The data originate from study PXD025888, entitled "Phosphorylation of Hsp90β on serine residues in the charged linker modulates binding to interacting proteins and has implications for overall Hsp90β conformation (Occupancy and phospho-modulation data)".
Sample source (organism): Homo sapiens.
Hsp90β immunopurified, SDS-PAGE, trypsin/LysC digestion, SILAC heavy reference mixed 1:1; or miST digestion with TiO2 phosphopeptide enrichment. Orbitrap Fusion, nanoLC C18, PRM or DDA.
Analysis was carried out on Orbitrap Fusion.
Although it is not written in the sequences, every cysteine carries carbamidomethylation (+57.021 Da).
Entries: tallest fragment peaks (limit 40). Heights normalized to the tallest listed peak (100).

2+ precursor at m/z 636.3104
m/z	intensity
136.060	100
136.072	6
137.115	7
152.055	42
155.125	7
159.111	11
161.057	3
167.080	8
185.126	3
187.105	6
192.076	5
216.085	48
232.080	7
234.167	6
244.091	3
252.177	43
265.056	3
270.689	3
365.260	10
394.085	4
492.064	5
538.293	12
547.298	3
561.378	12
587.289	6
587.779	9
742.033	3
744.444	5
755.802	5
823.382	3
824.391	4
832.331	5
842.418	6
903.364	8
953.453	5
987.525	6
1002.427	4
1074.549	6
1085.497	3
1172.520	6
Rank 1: VSDQNS(ph)PVLPK(+8) [99%]
Modified residues: phosphorylation on S6 and a heavy SILAC label on K11 | Molecular formula: C45[13C]6H87N12[15N]2O21P | Calculated monoisotopic mass: 1270.6050 Da | Error: +1.0 ppm | Matched intensity: 31% | Backbone bonds with an ion: 7 of 10 | Protein match: Ubiquitin carboxyl-terminal hydrolase 24 (USP24, Q9UPU5) | Position in protein: 2042-2052 | Protein's organism: Homo sapiens | Precursor neutral mass: 1270.606 Da | Residues whose order the peaks leave open: D3-Q4, N5-S6, P7-V8
Labelled peaks:
y1-H2O 137.115
y1 155.125
a2 159.111
b2 187.105
y2-H2O 234.167
y2 252.177
y3 365.260
y5 561.378
y7-H3PO4 744.444
y7 842.418
y8-NH3 953.453
y9-H3PO4 987.525
y10-H3PO4 1074.549
y9 1085.497
y10 1172.520